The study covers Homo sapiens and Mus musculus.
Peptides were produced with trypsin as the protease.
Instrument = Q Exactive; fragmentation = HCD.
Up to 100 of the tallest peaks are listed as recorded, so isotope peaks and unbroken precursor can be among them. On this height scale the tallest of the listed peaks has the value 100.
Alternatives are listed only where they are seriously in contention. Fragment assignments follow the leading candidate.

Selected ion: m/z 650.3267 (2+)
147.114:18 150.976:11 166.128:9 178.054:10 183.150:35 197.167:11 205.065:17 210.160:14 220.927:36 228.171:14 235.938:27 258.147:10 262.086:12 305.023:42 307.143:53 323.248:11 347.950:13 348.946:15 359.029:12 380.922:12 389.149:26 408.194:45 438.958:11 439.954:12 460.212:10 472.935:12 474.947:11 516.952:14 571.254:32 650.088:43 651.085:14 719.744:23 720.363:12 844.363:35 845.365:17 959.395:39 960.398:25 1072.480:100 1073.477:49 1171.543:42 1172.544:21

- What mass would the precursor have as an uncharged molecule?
  In daltons, 1298.639, from (m/z − 1.00728) × 2.

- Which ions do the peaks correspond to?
  147.11  y1 +K
307.14  y2 +C[Carbamidomethyl]
408.19  y3 +T
571.25  y4 +Y
844.36  y6 +C[Carbamidomethyl]L
959.40  y7 +D
1072.48  y8 +I
1171.54  y9 +V
228.17  b2 +KV
210.16  b2-H2O
323.25  b3-H2O
262.09  internal TC[Carbamidomethyl]
389.15  internal IDC[Carbamidomethyl]
845.37  y6 iso1
960.40  y7 iso1
1073.48  y8 iso1
1172.54  y9 iso1

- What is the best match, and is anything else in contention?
  KVIDC[Carbamidomethyl]LYTC[Carbamidomethyl]K
Match confidence: 99%

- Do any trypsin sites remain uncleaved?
  The enzyme failed to cut after K1, giving a count of 1.

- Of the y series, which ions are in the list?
  y1, y2, y3, y4, y6, y7, y8 and y9.